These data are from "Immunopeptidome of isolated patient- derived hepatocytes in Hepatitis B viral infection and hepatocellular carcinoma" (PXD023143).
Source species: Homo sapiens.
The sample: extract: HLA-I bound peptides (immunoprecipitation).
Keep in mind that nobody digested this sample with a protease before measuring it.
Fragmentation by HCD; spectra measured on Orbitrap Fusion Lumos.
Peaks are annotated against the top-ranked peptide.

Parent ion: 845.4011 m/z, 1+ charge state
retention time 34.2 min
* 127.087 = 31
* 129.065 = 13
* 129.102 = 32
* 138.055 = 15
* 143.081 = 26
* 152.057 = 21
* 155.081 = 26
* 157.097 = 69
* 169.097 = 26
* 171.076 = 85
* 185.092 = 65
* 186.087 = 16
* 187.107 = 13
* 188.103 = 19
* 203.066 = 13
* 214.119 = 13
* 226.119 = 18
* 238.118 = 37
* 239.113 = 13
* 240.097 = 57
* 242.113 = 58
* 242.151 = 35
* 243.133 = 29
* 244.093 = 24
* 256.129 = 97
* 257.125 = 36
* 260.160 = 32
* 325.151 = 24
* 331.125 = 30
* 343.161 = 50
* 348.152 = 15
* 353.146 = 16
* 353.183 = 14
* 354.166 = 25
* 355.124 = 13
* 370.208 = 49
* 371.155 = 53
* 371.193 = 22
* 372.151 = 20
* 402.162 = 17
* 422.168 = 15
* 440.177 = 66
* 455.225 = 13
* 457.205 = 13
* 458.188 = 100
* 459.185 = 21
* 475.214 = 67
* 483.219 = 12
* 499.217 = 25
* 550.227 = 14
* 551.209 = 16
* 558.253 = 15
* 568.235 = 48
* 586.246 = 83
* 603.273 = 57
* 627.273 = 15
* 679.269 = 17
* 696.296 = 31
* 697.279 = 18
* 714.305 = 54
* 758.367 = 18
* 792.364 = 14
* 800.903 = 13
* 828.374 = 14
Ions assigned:
mz,ion
260.160,y2
758.367,y7
185.092,b2
256.129,b3
343.161,b4
458.188,b5
586.246,b6
714.305,b7
242.151,y2-H2O
370.208,y3-H2O
325.151,b4-H2O
440.177,b5-H2O
568.235,b6-H2O
696.296,b7-H2O
697.279,b7-NH3
157.097,a2
558.253,a6
828.374,p-NH3
331.125,SDQ internal
371.155,PASD internal
372.151,DQQ internal
402.162,ASDQ internal
459.185,SDQQ internal
499.217,PASDQ internal
627.273,PASDQQ internal
Likeliest peptide: SPASDQQL
Probability correct: 99%
PTMs: none | Molecular formula: C34H56N10O15 | Source protein: All-trans-retinol dehydrogenase [NAD(+)] ADH4 (ADH4, P08319) | Species: Homo sapiens | Precursor neutral mass: 844.394 Da